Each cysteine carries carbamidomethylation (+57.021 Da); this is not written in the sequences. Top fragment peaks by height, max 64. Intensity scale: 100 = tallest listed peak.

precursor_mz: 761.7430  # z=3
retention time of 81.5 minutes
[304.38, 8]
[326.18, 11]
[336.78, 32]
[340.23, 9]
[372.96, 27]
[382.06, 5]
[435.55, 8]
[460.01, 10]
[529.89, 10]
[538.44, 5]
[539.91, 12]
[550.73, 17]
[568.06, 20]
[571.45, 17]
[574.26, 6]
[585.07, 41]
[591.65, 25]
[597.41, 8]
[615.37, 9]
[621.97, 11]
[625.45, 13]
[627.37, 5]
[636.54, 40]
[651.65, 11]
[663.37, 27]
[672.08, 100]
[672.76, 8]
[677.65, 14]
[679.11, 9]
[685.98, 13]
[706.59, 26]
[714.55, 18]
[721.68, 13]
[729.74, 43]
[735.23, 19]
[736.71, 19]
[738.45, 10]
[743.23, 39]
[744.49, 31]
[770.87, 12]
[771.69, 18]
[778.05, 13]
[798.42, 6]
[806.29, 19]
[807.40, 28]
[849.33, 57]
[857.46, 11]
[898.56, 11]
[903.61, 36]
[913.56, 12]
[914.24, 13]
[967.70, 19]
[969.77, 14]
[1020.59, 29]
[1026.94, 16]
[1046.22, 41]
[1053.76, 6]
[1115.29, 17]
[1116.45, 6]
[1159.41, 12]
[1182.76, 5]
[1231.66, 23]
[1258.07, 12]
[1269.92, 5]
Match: MNEIVTQIADRVGIAPDLAEK
Estimated probability: 99%
Modified residues: none
Molecular formula: C98H167N27O33S
Share of listed intensity explained: 37%
Bonds covered: 8 of 20
Observed mass: 2282.207 Da
Peak assignments:
672.08 → y6
336.78 → y6(2+)
743.23 → y7
913.56 → y9
585.07 → y11(2+)
849.33 → y16(2+)
898.56 → y17(2+)
636.54 → b11(2+)
685.98 → b12(2+)
714.55 → b13(2+)
770.87 → b14(2+)
806.29 → b15(2+)
627.37 → b11-18(2+)
903.61 → b17-18(2+)

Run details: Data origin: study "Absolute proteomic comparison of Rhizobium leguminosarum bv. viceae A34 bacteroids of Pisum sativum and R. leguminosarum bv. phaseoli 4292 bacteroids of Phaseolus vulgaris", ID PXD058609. Bacteroid proteomes of near isogenic Rhizobium leguminosarum strains were compared between pea nodules (bv. viciae A34) and common bean nodules (bv. phaseoli 4292). Absolute protein abundance was measured with a Hi3 spike-in standard, using three biological replicates each run three times. Recorded for this sample: material: root nodule bacteroids. Cleavage enzyme: trypsin. Which instrument and fragmentation? LTQ Orbitrap and CID. The fragment scans are low resolution (about ±0.5 m/z).